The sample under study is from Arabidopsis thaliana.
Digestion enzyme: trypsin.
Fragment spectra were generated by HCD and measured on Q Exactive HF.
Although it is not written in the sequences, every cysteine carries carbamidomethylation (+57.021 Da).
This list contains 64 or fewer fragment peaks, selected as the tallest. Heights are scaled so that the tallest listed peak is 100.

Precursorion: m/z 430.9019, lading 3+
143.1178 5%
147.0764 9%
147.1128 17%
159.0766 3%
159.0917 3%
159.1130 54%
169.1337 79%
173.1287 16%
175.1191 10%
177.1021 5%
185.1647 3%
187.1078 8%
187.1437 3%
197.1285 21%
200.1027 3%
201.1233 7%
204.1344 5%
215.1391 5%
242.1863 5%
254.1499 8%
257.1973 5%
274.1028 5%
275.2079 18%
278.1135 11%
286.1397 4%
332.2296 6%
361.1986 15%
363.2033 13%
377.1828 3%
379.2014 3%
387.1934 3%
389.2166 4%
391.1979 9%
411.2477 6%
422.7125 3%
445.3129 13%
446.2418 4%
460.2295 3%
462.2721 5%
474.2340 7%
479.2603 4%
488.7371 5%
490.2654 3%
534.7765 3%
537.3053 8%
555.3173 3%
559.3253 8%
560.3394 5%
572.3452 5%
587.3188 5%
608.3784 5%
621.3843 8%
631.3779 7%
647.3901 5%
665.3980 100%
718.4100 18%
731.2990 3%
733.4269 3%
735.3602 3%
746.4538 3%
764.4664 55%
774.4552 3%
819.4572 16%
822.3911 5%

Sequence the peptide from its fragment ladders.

Precursor m/z 430.9019 at 3+ works out to 1289.684 Da neutral mass.

y ladder as read from the C-terminus, with water plus a proton (19.018) as the base:
y1 147.1128: +128.0950 = K
y2 204.1344: +57.0216 = G
y3 332.2296: +128.0952 = K
y4 445.3129: +113.0833 = L/I
y5 560.3394: +115.0265 = D
y6 631.3779: +71.0385 = A
y7 718.4100: +87.0321 = S
y8 819.4572: +101.0472 = T
Gap from the last y ion to MH+: 471.23 = a gap (residues unknown)

Putting the steps together: {471.23}TSADLKGK. This is not a full sequence. Mass does not tell L from I, so L stands for either.

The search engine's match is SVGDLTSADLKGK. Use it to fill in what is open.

- SVGDL: calculated 471.233, observed 471.23
Peptide mass: 1289.683 Da (calculated).

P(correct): 0.99
Peak identities:
mz,ion
147.11,y1
159.11,a2
187.11,b2
204.13,y2
274.10,int. SAD
286.14,int. GDL
332.23,y3
445.31,y4
560.34,y5
631.38,y6
718.41,y7
819.46,y8